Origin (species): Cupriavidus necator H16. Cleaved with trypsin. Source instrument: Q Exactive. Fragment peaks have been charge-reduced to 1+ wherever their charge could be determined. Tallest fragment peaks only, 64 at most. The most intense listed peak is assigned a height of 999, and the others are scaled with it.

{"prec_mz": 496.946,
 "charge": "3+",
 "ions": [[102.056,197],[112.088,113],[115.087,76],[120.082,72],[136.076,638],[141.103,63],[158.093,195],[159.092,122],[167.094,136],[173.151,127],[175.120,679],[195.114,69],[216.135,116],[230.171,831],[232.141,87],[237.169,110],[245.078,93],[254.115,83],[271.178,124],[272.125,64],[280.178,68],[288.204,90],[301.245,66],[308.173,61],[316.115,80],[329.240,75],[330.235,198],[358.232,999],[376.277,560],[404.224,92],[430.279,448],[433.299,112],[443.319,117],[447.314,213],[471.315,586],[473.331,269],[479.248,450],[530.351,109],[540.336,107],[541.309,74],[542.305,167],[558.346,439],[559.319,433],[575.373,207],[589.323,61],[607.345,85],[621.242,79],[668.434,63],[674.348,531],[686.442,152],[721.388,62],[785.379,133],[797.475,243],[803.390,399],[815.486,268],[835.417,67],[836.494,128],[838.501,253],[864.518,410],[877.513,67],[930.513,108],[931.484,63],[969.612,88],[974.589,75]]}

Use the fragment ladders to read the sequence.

The precursor's neutral mass is 1487.816 Da, given m/z 496.946 and charge 3+.

Start at 19.018 (water plus a proton) and follow the y series from the C-terminus:
y1 175.120: +156.102 = R
y2 288.204: +113.084 = L/I
y4 430.279: +142.075 = tentatively A + A
y5 559.319: +129.040 = E
y6 674.348: +115.029 = D
y7 803.390: +129.042 = E
Last y ion to whole peptide (MH+): 685.43 = a stretch of undetermined residues

Reading the b ions from the N-terminus, with a proton (1.007) as the start:
b 686.442: +685.435 = a stretch of undetermined residues
b 815.486: +129.044 = E
b 930.513: +115.027 = D

These singly charged ions give only part of the sequence: {685.435}EDE{142.075}LR. L is written for L/I.

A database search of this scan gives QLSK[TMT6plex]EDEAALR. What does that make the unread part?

The gap of 685.435 is QLSK[TMT6plex], calculated 685.433.
The gap of 142.075 is AA, calculated 142.074.
Peptide mass: 1487.815 Da (calculated).

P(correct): 0.99
Labelled peaks: {"102.056": "imm E", "112.088": "imm R-17", "158.093": "y1-17", "175.120": "y1", "230.171": "whole tag", "254.115": "internal EAA-18", "271.178": "y2-17", "272.125": "internal EAA", "288.204": "y2", "316.115": "internal DEA", "430.279": "y4", "541.309": "y5-18", "559.319": "y5", "668.434": "b4-18", "674.348": "y6", "686.442": "b4", "785.379": "y7-18", "797.475": "b5-18", "803.390": "y7", "815.486": "b5", "930.513": "b6"}